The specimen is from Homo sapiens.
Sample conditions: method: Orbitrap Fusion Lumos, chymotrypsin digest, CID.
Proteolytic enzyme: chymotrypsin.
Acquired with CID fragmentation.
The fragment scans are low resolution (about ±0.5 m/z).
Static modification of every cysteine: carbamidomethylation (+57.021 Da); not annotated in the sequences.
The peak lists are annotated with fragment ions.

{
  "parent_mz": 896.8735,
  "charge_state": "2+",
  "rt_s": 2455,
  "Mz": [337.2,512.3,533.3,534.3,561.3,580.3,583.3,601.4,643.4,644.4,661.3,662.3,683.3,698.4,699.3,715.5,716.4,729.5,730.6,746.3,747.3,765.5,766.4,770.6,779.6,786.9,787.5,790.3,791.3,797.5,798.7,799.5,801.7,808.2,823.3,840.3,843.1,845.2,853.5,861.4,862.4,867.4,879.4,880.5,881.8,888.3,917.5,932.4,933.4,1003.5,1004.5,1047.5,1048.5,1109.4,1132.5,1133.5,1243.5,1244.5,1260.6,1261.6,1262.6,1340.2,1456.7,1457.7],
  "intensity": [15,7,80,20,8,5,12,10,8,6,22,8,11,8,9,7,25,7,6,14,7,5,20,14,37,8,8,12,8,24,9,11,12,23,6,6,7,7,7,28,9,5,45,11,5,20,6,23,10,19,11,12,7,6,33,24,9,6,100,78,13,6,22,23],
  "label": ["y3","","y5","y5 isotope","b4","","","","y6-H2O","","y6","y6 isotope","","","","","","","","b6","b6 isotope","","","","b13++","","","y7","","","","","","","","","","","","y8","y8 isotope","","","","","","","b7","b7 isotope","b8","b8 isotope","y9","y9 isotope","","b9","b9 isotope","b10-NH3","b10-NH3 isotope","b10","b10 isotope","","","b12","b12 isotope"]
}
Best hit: CREDGQWAEQPVTGC (confidence 0.99)
Precursor error: +1.1 ppm
Protein's organism: Homo sapiens
Neutral mass: 1791.732 Da
Specificity: one end was not made by the enzyme
Residues the ladder does not order: C1-D4, G5-Q6, P11-V12, G14-C15